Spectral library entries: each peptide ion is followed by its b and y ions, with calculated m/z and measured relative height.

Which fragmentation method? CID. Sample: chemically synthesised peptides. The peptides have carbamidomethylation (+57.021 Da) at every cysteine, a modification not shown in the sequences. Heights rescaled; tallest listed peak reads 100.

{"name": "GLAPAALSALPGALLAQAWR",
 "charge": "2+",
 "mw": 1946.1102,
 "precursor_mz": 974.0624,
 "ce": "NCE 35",
 "peaks": [[361.198,2,"y2"],[432.235,4,"y3"],[481.277,3,"b6"],[541.809,2,"y10^2"],[560.294,4,"y4"],[594.361,6,"b7"],[598.351,3,"y11^2"],[631.331,7,"y5"],[633.870,4,"y12^2"],[677.385,3,"y13^2"],[681.393,6,"b8"],[733.928,3,"y14^2"],[744.415,7,"y6"],[752.430,16,"b9"],[769.446,3,"y15^2"],[804.965,4,"y16^2"],[853.491,15,"y17^2"],[857.499,13,"y7"],[865.514,40,"b10"],[889.010,17,"y18^2"],[928.536,6,"y8"],[945.552,6,"y19^2"],[962.567,2,"b11"],[985.558,3,"y9"],[1019.588,2,"b12"],[1082.611,100,"y10"],[1090.625,3,"b13"],[1195.695,25,"y11"],[1203.710,2,"b14"],[1266.732,11,"y12"],[1316.794,5,"b15"],[1353.764,13,"y13"],[1387.831,5,"b16"],[1466.848,4,"y14"],[1515.889,3,"b17"],[1537.885,1,"y15"],[1586.927,2,"b18"],[1705.975,1,"y17"],[1773.006,2,"b19"]]}

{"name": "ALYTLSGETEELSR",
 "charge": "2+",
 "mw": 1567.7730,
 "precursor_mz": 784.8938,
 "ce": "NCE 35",
 "peaks": [[262.151,7,"y2"],[348.192,2,"b3"],[375.235,6,"y3"],[432.209,2,"y7^2"],[449.239,8,"b4"],[504.278,13,"y4"],[560.778,1,"y10^2"],[562.324,18,"b5"],[611.302,2,"y11^2"],[633.320,12,"y5"],[649.356,15,"b6"],[692.833,34,"y12^2"],[706.377,4,"b7"],[734.368,17,"y6"],[749.375,1,"y13^2"],[835.420,5,"b8"],[863.411,12,"y7"],[920.432,60,"y8"],[936.467,5,"b9"],[1007.464,100,"y9"],[1065.510,5,"b10"],[1120.548,16,"y10"],[1194.552,6,"b11"],[1221.596,16,"y11"],[1307.637,9,"b12"],[1384.659,3,"y12"],[1394.669,3,"b13"]]}

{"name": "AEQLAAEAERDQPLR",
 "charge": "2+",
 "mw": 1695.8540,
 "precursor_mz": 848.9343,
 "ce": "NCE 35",
 "peaks": [[329.146,2,"b3"],[385.256,6,"y3"],[442.230,2,"b4"],[492.765,6,"y8^2"],[513.314,46,"y4"],[557.286,1,"y9^2"],[584.304,2,"b6"],[592.781,2,"b11^2"],[628.341,9,"y5"],[684.865,3,"y12^2"],[713.346,2,"b7"],[748.894,23,"y13^2"],[784.384,10,"b8"],[813.416,2,"y14^2"],[913.485,2,"y7"],[984.522,9,"y8"],[1069.527,4,"b10"],[1113.565,2,"y9"],[1184.602,100,"y10"],[1312.613,10,"b12"],[1522.750,8,"b14"]]}

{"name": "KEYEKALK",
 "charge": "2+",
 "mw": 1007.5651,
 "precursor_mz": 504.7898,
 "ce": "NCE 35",
 "peaks": [[147.113,4,"y1"],[230.168,9,"y4^2"],[258.145,6,"b2"],[260.197,8,"y2"],[275.629,2,"b4^2"],[294.689,1,"y5^2"],[331.234,11,"y3"],[375.195,2,"b6^2"],[376.221,4,"y6^2"],[421.208,6,"b3"],[431.737,13,"b7^2"],[440.742,28,"y7^2"],[459.329,17,"y4"],[550.251,9,"b4"],[588.372,8,"y5"],[678.346,12,"b5"],[749.383,8,"b6"],[751.435,54,"y6"],[862.467,54,"b7"],[880.477,100,"y7"]]}

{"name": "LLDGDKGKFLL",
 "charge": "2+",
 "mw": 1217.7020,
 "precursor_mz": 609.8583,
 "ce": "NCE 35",
 "peaks": [[227.175,25,"b2"],[245.186,13,"y2"],[342.202,14,"b3"],[353.237,1,"y6^2"],[392.254,3,"y3"],[399.224,4,"b4"],[410.750,8,"y7^2"],[439.261,23,"y8^2"],[487.769,29,"b9^2"],[496.774,52,"y9^2"],[514.251,15,"b5"],[520.349,5,"y4"],[544.311,100,"b10^2"],[553.316,50,"y10^2"],[577.371,18,"y5"],[642.346,9,"b6"],[699.367,4,"b7"],[705.466,14,"y6"],[820.493,4,"y7"],[827.462,17,"b8"],[877.514,19,"y8"],[974.531,33,"b9"],[992.541,40,"y9"],[1087.615,7,"b10"],[1105.625,3,"y10"]]}